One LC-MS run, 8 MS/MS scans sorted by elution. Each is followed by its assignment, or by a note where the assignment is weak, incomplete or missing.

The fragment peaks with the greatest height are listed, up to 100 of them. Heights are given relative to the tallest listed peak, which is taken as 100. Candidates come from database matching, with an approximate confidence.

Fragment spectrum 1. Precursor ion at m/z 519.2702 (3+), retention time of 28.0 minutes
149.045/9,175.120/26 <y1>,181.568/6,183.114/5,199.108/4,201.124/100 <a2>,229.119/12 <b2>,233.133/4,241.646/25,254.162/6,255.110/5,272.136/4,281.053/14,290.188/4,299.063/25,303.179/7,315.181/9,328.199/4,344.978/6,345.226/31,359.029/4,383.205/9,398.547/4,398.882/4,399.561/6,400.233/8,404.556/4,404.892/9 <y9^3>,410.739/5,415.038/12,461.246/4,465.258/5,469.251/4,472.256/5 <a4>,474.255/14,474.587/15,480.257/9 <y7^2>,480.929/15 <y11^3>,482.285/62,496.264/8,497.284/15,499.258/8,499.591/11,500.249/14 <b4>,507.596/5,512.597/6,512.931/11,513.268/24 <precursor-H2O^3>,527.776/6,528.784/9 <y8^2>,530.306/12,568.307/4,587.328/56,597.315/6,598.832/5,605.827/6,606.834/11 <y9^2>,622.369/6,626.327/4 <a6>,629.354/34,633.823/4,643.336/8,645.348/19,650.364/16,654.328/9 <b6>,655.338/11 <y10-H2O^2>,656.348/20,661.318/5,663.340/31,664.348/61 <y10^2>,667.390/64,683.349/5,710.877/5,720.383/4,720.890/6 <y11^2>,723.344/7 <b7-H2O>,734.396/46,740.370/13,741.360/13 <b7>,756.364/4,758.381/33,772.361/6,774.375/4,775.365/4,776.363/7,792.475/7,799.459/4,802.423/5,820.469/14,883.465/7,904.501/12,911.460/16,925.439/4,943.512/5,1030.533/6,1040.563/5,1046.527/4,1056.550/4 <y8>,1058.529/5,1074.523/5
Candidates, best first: {"DLDRPGSK(+100.02)FHKR": 0.80, "DLDRPGSKFHK(+100.02)R": 0.05}
The fragments leave the site open.

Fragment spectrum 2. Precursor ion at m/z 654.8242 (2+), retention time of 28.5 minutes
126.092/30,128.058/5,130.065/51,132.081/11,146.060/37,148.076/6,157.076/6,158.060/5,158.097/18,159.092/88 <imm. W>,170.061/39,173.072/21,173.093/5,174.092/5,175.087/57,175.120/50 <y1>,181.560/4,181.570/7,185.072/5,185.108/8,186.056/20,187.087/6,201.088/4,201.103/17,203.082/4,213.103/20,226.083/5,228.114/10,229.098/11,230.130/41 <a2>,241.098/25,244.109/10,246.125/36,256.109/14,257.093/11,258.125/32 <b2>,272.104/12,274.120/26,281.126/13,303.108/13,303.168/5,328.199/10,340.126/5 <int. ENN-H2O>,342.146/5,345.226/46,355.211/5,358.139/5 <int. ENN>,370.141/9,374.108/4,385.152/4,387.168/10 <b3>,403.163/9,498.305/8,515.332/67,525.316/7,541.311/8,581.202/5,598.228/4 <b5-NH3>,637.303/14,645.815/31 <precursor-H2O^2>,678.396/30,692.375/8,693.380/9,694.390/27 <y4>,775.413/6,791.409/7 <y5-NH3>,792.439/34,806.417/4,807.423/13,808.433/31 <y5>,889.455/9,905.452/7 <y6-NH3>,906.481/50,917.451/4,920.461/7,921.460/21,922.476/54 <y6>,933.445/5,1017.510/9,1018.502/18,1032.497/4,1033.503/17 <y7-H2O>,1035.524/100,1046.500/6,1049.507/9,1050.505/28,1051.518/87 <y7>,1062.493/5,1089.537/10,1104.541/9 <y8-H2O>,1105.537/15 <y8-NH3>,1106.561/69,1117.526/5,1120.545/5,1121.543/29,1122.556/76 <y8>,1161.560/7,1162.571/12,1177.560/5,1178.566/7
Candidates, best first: {"WAENNYKK(+100.02)R": 0.50, "WAENNYK(+100.02)KR": 0.40}
The fragments leave the site open.

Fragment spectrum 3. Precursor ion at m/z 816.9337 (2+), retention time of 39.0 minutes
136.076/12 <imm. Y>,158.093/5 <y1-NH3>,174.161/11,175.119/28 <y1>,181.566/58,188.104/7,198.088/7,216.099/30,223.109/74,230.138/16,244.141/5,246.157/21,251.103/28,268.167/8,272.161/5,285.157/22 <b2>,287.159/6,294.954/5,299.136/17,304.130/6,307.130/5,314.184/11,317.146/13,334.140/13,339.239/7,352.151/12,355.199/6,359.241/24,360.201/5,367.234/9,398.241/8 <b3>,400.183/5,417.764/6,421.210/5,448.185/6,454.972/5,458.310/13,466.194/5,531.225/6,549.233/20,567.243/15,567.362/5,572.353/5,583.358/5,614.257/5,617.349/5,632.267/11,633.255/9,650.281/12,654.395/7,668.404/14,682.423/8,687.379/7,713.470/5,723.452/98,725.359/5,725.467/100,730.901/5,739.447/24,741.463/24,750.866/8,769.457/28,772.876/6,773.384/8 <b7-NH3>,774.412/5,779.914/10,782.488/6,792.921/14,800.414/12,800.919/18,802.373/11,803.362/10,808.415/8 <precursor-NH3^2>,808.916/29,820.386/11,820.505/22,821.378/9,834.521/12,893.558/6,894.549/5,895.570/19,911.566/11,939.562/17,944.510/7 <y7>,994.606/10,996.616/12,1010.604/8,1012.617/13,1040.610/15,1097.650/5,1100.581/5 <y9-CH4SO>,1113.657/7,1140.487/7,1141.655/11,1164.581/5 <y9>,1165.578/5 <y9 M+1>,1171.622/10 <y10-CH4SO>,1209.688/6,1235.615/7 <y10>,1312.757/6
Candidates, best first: {"NK(+42.01)IAGYTTHLM(+15.99)K(+42.01)R": 0.35}

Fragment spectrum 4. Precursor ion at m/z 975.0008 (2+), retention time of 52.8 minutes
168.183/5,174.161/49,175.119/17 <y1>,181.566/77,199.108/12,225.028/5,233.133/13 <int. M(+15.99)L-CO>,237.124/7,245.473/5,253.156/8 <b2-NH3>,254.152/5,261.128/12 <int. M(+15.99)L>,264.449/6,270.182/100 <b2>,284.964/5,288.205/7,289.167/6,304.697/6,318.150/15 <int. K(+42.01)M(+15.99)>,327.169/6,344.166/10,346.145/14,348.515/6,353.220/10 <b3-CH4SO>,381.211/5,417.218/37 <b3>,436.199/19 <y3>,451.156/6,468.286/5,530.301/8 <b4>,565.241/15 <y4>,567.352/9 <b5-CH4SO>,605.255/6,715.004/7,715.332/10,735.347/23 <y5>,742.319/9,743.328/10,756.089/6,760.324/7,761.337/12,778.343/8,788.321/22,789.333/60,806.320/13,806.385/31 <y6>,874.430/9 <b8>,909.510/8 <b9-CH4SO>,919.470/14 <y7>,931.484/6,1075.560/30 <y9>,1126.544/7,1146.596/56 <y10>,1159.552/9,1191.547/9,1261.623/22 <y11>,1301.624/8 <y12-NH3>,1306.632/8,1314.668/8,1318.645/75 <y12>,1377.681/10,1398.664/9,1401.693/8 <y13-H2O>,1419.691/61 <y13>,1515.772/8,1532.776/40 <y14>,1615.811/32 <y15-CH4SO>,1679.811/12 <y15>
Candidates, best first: {"VK(+42.01)M(+15.99)LTGDAVGIAK(+42.01)ETC(+57.02)R": 0.90}
Bonds covered: 13 of 16
Order not shown by the fragments: V1-K2, V9-G10, T15-C16

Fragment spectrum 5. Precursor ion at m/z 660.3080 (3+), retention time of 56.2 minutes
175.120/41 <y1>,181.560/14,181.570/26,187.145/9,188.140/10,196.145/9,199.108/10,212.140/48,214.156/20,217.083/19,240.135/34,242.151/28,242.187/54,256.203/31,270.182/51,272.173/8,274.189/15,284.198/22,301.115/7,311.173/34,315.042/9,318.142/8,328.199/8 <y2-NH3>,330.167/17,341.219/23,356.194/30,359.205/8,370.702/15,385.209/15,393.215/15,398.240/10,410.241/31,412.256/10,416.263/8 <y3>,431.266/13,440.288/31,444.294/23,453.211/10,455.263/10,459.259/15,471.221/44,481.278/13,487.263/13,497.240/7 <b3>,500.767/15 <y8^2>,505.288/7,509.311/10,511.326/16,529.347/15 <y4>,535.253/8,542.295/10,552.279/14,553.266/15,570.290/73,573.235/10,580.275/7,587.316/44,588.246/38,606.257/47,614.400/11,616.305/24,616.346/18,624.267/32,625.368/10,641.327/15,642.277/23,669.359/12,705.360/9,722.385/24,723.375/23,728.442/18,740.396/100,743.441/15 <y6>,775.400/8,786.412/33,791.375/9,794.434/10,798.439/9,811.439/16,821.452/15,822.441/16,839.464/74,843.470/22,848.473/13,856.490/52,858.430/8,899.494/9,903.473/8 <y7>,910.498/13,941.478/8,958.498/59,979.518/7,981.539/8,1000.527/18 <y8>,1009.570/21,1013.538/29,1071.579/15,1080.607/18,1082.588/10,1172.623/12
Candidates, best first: {"YK(+42.01)YGYDM(+15.99)PC(+57.02)DVLAK(+42.01)R": 0.35}

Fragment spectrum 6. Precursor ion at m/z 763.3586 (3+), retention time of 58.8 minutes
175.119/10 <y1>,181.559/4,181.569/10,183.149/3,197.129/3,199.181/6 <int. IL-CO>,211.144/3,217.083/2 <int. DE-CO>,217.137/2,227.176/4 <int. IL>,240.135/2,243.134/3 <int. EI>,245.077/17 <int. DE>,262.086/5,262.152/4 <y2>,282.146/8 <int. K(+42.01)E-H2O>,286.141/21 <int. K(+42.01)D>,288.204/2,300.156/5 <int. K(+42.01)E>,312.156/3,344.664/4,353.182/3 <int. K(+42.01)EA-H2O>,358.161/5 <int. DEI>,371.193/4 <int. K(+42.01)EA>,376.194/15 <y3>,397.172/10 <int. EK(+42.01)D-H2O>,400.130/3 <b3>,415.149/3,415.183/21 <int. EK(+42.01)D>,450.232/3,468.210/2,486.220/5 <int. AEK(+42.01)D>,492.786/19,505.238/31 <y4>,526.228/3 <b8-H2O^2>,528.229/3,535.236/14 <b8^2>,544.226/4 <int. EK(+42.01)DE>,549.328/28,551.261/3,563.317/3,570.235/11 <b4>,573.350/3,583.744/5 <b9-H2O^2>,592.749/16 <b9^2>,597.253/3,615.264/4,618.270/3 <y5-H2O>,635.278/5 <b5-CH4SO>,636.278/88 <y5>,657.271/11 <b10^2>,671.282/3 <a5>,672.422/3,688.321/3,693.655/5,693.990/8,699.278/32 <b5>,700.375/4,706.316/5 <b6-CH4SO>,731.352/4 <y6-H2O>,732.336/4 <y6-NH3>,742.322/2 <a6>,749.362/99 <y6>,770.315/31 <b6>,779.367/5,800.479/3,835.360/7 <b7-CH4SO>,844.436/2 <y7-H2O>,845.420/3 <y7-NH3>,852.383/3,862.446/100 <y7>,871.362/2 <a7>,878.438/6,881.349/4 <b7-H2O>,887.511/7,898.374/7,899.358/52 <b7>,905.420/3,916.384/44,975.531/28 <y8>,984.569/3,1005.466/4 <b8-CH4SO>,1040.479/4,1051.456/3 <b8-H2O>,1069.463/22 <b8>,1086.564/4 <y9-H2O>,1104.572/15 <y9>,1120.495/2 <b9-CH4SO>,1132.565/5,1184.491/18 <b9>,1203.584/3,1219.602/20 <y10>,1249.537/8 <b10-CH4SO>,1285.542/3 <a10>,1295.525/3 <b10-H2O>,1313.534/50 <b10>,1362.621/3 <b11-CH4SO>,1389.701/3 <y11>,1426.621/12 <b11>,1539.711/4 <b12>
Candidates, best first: {"HDM(+15.99)K(+42.01)EAEK(+42.01)DEILLMENSR": 0.90}
Bonds covered: 15 of 17
Order not shown by the fragments: H1-M3

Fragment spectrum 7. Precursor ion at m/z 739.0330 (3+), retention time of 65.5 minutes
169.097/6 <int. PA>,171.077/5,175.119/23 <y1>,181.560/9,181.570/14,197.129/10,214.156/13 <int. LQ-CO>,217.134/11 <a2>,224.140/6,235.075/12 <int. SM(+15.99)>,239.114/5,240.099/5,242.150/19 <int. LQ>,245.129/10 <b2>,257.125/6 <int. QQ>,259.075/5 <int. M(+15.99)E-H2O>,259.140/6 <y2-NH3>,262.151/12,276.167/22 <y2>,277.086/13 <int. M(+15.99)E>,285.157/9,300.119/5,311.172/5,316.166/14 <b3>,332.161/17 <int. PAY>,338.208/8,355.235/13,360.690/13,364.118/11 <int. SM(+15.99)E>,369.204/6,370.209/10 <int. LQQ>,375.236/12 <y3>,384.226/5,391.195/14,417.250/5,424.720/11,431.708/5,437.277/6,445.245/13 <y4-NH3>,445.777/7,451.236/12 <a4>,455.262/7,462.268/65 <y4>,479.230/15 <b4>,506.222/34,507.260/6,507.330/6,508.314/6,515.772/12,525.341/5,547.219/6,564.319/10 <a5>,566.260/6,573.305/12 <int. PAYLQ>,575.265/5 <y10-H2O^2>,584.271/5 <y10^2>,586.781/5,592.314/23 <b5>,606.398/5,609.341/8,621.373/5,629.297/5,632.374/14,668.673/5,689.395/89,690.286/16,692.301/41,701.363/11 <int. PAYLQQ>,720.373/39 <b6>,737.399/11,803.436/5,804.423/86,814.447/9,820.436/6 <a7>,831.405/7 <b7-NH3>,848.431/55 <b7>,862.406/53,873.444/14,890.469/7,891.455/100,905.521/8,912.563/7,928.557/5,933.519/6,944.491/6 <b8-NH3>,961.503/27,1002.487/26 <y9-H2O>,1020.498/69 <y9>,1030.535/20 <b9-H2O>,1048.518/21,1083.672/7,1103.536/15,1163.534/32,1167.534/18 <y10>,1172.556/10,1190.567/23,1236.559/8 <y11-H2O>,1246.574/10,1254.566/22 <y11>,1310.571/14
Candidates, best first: {"FPAYLQQLSM(+15.99)ESNGK(+43.01)SVTR": 0.90}
Bonds covered: 13 of 18
Order not shown by the fragments: F1-P2, E11-K15

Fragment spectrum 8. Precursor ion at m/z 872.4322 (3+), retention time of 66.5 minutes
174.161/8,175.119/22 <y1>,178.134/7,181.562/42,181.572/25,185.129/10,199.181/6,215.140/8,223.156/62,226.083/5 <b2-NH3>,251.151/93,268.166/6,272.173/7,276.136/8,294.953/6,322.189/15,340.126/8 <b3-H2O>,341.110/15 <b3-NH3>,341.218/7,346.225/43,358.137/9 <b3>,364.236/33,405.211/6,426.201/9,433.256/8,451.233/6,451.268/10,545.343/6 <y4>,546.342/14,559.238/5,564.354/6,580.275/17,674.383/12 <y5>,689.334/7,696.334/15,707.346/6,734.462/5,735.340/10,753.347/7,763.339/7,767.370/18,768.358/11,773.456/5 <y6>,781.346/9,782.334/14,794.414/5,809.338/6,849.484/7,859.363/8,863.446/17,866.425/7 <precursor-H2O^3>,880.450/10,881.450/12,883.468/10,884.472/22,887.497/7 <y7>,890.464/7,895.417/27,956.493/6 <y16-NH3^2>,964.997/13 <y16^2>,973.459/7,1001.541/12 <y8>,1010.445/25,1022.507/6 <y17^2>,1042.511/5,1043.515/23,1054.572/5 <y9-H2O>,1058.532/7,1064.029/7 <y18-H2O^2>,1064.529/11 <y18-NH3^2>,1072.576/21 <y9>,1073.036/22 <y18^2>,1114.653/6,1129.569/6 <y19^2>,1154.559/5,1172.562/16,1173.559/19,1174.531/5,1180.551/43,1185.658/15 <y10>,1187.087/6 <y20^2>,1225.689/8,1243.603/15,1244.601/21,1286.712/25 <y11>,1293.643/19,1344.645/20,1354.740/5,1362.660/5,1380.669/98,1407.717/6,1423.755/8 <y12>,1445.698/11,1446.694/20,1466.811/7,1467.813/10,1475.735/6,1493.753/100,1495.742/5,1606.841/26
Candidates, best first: {"QNDITDGK(+42.01)DYHTLANNVESK(+42.01)LR": 0.85}
Bonds covered: 15 of 21
Order not shown by the fragments: Q1-N2, G7-Y10, S19-L21

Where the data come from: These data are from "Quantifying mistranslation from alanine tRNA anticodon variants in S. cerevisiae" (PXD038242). Taxonomy: Saccharomyces cerevisiae. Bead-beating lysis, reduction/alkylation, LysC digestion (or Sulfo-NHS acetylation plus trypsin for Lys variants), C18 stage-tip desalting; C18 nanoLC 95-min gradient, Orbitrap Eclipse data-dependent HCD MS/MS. Recorded for this sample: material: cells; medium: medium lacking leucine and uracil. Protein digestion was performed with trypsin. Spectra were recorded on Orbitrap Eclipse using HCD fragmentation.